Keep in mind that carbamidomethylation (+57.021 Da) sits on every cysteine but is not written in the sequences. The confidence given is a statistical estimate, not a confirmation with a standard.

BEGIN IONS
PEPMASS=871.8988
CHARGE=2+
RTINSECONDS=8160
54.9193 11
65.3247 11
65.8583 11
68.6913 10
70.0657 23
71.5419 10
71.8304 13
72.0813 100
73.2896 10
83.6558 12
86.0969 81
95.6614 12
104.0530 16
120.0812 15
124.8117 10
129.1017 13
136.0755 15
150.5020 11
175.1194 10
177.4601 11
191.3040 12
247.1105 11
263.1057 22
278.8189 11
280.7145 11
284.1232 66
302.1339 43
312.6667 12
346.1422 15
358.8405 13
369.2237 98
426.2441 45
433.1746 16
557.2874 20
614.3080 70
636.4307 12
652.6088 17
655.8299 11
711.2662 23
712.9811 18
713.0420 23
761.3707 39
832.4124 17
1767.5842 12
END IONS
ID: DSVMDYVTAFGMGPPR
Probability: 99%
Alternative assignments: none close
Chemical formula: C76H115N19O24S2 | Monoisotopic mass: 1741.7804 Da | Mass error: +1.5 ppm | Matched intensity: 61% | Backbone bonds with an ion: 10 of 15 | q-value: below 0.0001 | Source protein: Glycosyl transferase CAP10 domain-containing protein (CNAG_03735, J9VIJ7) | Protein positions: 110-125 | Measured neutral mass: 1741.783 Da | Residues whose order the peaks leave open: D1-V3, D5-Y6, V7-T8
Marked peaks: [(175.12, "y1"), (369.22, "y3"), (426.24, "y4"), (557.29, "y5"), (614.31, "y6"), (761.37, "y7"), (832.41, "y8"), (302.13, "b3"), (433.17, "b4"), (711.27, "b6"), (284.12, "b3-H2O"), (346.14, "internal-VMD"), (70.07, "P immonium"), (72.08, "V immonium"), (104.05, "M immonium"), (120.08, "F immonium"), (136.08, "Y immonium")]

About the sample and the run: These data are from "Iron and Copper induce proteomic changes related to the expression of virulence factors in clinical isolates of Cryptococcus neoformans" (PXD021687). Sampled organism(s): Cryptococcus neoformans VNI. Recorded for this sample: strain: clinical isolate 2807 (VNI); material: cytoplasmic protein extract of yeast cells; medium: minimal medium. The sample was digested using trypsin. Mass spectrometer used: Q Exactive HF.